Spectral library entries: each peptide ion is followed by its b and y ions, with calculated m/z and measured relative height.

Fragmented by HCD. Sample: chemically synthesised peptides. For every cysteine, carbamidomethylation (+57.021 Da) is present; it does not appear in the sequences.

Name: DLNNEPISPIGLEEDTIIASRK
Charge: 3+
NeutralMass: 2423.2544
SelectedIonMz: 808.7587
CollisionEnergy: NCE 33
ms2:
  147.1128: 4  # y1
  229.1183: 30  # b2
  303.2139: 4  # y2
  343.1612: 16  # b3
  390.2459: 14  # y3
  457.2041: 14  # b4
  461.2831: 36  # y4
  516.7878: 2  # y9^2+
  574.3671: 35  # y5
  581.3091: 3  # y10^2+
  586.2467: 40  # b5
  637.8512: 2  # y11^2+
  666.3619: 23  # y12^2+
  687.4512: 12  # y6
  722.9039: 9  # y13^2+
  771.4303: 100  # y14^2+
  788.4988: 29  # y7
  814.9464: 90  # y15^2+
  871.4883: 9  # y16^2+
  903.5258: 22  # y8
  920.0148: 97  # y17^2+
  984.5360: 6  # y18^2+
  1032.5684: 29  # y9
  1041.5575: 3  # y19^2+
  1093.5524: 1  # b10
  1098.5790: 2  # y20^2+
  1161.6110: 45  # y10
  1274.6951: 15  # y11
  1331.7166: 59  # y12
  1444.8005: 10  # y13
  1541.8534: 43  # y14
  1628.8854: 17  # y15
  1741.9695: 3  # y16

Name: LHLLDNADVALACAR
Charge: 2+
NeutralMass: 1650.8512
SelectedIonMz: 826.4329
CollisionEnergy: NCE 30
ms2:
  175.1190: 10  # y1
  246.1561: 3  # y2
  251.1503: 100  # b2
  364.2343: 61  # b3
  477.2238: 5  # y4
  477.3184: 5  # b4
  661.3450: 4  # y6
  760.4134: 18  # y7
  769.8908: 32  # y14^2+
  777.4254: 6  # b7
  875.4404: 17  # y8
  946.4775: 11  # y9
  991.5208: 4  # b9
  1060.5204: 23  # y10
  1175.5474: 36  # y11
  1288.6315: 55  # y12
  1401.7155: 52  # y13

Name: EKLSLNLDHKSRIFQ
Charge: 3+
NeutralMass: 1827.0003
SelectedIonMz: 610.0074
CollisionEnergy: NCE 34
ms2:
  147.0764: 25  # y1
  258.1448: 11  # b2
  294.1448: 15  # y2
  371.2289: 27  # b3
  389.7321: 3  # y6^2+
  458.2609: 76  # b4
  515.7751: 8  # y8^2+
  563.3300: 12  # y4
  572.3171: 12  # y9^2+
  629.3386: 34  # y10^2+
  633.3461: 3  # b11^2+
  650.3621: 62  # y5
  685.8806: 31  # y11^2+
  711.3966: 2  # b12^2+
  729.3966: 100  # y12^2+
  767.9387: 2  # b13^2+
  778.4570: 47  # y6
  785.9387: 90  # y13^2+
  849.9861: 2  # y14^2+
  913.4989: 3  # b8
  915.5159: 36  # y7
  1030.5428: 25  # y8
  1143.6270: 8  # y9
  1257.6698: 8  # y10
  1370.7539: 1  # y11

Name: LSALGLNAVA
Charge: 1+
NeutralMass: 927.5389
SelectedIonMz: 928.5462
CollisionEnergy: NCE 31
ms2:
  189.1234: 8  # y2
  201.1234: 11  # b2
  260.1605: 1  # y3
  272.1605: 55  # b3
  374.2034: 3  # y4
  385.2445: 16  # b4
  442.2660: 100  # b5
  487.2875: 4  # y5
  555.3501: 32  # b6
  657.3930: 4  # y7
  669.3930: 22  # b7
  740.4301: 100  # b8
  839.4985: 11  # b9